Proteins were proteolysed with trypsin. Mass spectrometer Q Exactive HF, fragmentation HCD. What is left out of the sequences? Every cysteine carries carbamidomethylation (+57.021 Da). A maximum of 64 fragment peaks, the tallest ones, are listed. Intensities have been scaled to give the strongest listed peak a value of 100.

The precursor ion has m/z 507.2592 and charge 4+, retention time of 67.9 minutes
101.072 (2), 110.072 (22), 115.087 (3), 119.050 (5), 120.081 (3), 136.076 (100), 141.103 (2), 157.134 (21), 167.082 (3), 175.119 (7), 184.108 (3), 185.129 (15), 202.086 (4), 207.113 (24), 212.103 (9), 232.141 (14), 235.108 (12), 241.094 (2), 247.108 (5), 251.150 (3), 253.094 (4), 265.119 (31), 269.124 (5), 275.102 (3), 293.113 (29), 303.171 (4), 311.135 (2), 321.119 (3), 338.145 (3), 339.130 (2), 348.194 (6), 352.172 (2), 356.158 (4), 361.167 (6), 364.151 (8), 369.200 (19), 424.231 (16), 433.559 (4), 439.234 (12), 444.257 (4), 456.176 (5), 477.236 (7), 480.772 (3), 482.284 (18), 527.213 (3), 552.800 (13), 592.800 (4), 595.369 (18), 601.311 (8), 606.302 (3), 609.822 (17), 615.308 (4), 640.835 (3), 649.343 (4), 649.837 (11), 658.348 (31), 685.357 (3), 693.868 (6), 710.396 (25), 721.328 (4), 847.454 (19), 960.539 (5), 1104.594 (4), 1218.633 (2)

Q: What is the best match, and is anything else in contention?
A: LAYEYAPNGSLHDILHGR, very high

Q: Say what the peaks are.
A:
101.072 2 n/a
110.072 22 immonium H
115.087 3 n/a
119.050 5 n/a
120.081 3 n/a
136.076 100 immonium Y
141.103 2 n/a
157.134 21 a2
167.082 3 n/a
175.119 7 y1
184.108 3 internal PN-CO
185.129 15 b2
202.086 4 n/a
207.113 24 internal AY-CO
212.103 9 internal PN
232.141 14 y2
235.108 12 internal AY
241.094 2 n/a
247.108 5 n/a
251.150 3 internal LH
253.094 4 internal HD
265.119 31 internal YE-CO
269.124 5 internal PNG
275.102 3 internal YE-H2O
293.113 29 internal YE
303.171 4 n/a
311.135 2 n/a
321.119 3 n/a
338.145 3 n/a
339.130 2 n/a
348.194 6 b3
352.172 2 y3-NH3
356.158 4 internal PNGS
361.167 6 n/a
364.151 8 internal AYE
369.200 19 y3
424.231 16 y7++
433.559 4 n/a
439.234 12 y12+++
444.257 4 n/a
456.176 5 internal YEY
477.236 7 b4
480.772 3 y8++
482.284 18 y4
527.213 3 internal AYEY
552.800 13 y10++
592.800 4 n/a
595.369 18 y5
601.311 8 y11-NH3++
606.302 3 internal PNGSLH
609.822 17 y11++
615.308 4 n/a
640.835 3 n/a
649.343 4 y12-H2O++
649.837 11 y12-NH3++
658.348 31 y12++
685.357 3 y13-NH3++
693.868 6 y13++
710.396 25 y6
721.328 4 n/a
847.454 19 y7
960.539 5 y8
1104.594 4 y10
1218.633 2 y11

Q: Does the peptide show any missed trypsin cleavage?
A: The peptide contains none.